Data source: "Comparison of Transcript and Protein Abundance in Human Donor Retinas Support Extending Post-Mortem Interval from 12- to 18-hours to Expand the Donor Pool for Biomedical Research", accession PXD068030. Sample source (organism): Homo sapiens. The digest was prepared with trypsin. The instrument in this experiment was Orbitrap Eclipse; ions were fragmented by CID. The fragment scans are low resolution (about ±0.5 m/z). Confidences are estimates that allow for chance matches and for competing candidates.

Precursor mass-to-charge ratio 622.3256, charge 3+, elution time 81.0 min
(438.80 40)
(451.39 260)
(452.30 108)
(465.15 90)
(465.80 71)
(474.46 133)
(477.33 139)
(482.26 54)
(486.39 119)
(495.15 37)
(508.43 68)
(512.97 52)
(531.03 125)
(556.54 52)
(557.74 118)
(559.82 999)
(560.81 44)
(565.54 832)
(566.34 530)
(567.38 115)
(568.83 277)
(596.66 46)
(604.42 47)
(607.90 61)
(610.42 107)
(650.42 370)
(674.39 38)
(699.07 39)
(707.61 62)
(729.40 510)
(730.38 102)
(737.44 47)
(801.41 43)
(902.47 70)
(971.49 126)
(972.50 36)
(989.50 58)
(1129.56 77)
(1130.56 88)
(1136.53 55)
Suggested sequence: [TMTpro]-SDFFTSFYDK[TMTpro] (prob. 99%)
Formula: C76[13C]14H127N13[15N]4O25 | Mass error: +0.5 ppm | Intensity explained: 52% | Backbone bonds with an ion: 7 of 9 | Taxon: Homo sapiens | Observed mass: 1863.955 Da | Order not fixed by the main ion series: D2-F4
Peak assignments: 438.80 (y(4)^2), 451.39 (y(1)), 452.30 (y(1) isotope), 482.26 (y(5)^2), 486.39 (b(6)-H2O^2), 559.82 (b(7)-H2O^2), 568.83 (b(7)^2), 650.42 (b(8)^2), 729.40 (y(3)), 730.38 (y(3) isotope), 737.44 (y(9)^2), 801.41 (b(4)), 902.47 (b(5)), 971.49 (b(6)-H2O), 972.50 (b(6)-H2O isotope), 989.50 (b(6)), 1136.53 (b(7))